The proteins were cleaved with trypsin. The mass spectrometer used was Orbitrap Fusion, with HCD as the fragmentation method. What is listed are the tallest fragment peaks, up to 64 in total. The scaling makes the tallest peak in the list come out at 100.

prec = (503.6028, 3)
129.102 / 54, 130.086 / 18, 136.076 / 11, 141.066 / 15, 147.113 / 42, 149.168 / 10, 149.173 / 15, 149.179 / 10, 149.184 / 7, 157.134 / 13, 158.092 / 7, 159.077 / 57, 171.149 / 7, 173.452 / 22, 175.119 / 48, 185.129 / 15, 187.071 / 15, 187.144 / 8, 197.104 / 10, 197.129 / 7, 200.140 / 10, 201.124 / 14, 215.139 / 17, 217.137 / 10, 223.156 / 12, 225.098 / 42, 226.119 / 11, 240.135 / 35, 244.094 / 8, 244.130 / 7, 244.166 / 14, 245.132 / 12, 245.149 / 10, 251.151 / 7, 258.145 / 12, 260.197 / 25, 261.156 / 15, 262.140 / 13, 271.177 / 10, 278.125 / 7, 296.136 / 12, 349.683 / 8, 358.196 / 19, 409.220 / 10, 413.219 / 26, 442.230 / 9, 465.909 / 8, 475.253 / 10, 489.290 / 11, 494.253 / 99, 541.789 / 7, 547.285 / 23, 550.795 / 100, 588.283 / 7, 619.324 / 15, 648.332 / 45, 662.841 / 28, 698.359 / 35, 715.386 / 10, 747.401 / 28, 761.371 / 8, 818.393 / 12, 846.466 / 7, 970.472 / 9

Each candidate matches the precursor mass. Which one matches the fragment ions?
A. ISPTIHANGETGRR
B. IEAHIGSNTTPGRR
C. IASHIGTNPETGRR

C = IASHIGTNPETGRR.

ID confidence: high
Assigned peaks: a2 157.13, y1-NH3 158.09, y1 175.12, b2 185.13, a3 244.17, y4²⁺ 245.15, internal-ASH-H2O 278.13, internal-ASH 296.14, y6-NH3²⁺ 349.68, y6²⁺ 358.20, b4 409.22, y11³⁺ 413.22, y12³⁺ 442.23, y13³⁺ 465.91, y4 489.29, y9²⁺ 494.25, y10-H2O²⁺ 541.79, y10²⁺ 550.80, y11²⁺ 619.32, y12²⁺ 662.84, y13²⁺ 698.36, y6 715.39, y9-NH3 970.47